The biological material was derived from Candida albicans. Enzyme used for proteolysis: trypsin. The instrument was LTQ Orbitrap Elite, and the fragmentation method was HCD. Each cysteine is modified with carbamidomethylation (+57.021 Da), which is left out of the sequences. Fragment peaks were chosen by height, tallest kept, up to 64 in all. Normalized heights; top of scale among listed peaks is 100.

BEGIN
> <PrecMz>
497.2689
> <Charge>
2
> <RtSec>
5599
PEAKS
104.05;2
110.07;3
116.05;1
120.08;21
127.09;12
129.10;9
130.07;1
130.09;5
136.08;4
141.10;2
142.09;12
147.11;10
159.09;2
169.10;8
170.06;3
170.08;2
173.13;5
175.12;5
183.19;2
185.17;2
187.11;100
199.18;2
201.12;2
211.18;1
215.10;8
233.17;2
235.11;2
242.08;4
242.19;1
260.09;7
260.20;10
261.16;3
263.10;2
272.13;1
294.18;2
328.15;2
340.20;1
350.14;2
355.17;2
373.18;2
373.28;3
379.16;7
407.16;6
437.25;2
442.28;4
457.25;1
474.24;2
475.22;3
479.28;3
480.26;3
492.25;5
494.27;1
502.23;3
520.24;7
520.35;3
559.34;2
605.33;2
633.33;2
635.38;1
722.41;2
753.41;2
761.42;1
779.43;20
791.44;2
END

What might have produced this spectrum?
DVGSDFLLK, probability 99%

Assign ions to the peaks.
147.11 [y1] | 260.20 [y2] | 373.28 [y3] | 520.35 [y4] | 635.38 [y5] | 722.41 [y6] | 779.43 [y7] | 215.10 [b2] | 272.13 [b3] | 129.10 [y1-H2O] | 130.09 [y1-NH3] | 242.19 [y2-H2O] | 761.42 [y7-H2O] | 187.11 [a2] | 233.17 [internal FL-CO] | 235.11 [internal DF-CO] | 242.08 [internal GSD-H2O] | 260.09 [internal GSD] | 261.16 [internal FL] | 263.10 [internal DF] | 350.14 [internal SDF] | 407.16 [internal GSDF] | 120.08 [immonium F]

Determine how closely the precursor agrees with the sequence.
Referenced to the computed m/z of 497.2662, the error is +5.4 ppm.

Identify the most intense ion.
mz=187.11; ion=a2; description=the first 2 residues (DV), charge 1+, minus CO

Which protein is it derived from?
acetyl-CoA C-acyltransferase (FOX3, Q5AJ90), residues 35 to 43.